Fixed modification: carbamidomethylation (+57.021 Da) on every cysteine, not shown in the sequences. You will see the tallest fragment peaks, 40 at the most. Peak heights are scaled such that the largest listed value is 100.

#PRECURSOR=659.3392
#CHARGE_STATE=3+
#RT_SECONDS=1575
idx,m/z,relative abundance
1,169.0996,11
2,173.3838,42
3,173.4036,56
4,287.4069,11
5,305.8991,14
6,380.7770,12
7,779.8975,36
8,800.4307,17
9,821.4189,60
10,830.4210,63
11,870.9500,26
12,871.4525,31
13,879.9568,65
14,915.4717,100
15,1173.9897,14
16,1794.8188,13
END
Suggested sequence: ILLMHANHREDIDTVAAG
Probability: 0.60
Other possibilities: anything else (prob. 0.40)
Observed mass: 1974.996 Da
What each peak is: 915.4717 (b16^2), 879.9568 (b15^2), 830.4210 (b14^2), 821.4189 (b14-H2O^2), 779.8975 (b13^2), 871.4525 (b15-NH3^2), 870.9500 (b15-H2O^2)

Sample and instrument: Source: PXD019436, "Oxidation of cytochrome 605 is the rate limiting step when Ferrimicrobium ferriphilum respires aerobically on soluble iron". Sample organism: Ferrimicrobium acidiphilum DSM 19497. Sample conditions: run type: fraction series; strain: DSM 19497; material: cells; fraction: basic reverse phase fraction 11. The digest was prepared with trypsin. Spectra were recorded on Orbitrap Fusion using HCD fragmentation.